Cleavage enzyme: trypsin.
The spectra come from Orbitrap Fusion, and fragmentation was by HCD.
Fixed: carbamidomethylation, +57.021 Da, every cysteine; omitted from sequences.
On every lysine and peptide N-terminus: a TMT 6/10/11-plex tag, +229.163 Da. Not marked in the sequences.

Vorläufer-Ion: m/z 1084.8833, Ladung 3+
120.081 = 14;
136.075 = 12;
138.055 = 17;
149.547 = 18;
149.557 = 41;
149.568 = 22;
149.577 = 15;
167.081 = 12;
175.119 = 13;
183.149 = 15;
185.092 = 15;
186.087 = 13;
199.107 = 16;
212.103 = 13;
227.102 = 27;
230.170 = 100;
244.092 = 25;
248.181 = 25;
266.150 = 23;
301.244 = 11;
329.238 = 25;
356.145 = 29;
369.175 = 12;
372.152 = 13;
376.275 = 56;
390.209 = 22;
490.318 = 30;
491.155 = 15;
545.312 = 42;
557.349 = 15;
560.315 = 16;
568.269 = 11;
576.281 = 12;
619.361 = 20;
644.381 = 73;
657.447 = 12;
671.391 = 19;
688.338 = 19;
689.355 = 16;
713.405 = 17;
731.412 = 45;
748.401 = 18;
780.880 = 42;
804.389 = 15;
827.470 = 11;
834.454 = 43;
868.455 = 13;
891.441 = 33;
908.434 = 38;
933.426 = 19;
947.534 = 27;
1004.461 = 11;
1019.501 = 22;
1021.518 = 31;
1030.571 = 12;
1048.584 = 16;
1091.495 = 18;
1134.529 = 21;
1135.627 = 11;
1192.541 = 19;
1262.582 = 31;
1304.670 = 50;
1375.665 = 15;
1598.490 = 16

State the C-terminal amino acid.
Lysine (K)

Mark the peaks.
376.28  y1
490.32  y2
619.36  y3
748.40  y4
908.43  y5
1021.52  y6
1304.67  y9
329.24  b1
545.31  b3
644.38  b4
731.41  b5
891.44  b6
1019.50  b7
1134.53  b8
1262.58  b9
1375.67  b10
713.41  b5-H2O
301.24  a1
186.09  GAG internal
372.15  QDQ internal
491.16  SCQD internal
120.08  F immonium
230.17  cleaved tag

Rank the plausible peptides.
VTDVSCQDQIQGAGFLPSVLCEENK
Confidence in the match: 99%

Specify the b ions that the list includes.
b1, b3, b4, b5, b6, b7, b8, b9 and b10.

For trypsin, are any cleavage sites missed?
There are none.

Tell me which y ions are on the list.
y1, y2, y3, y4, y5, y6 and y9.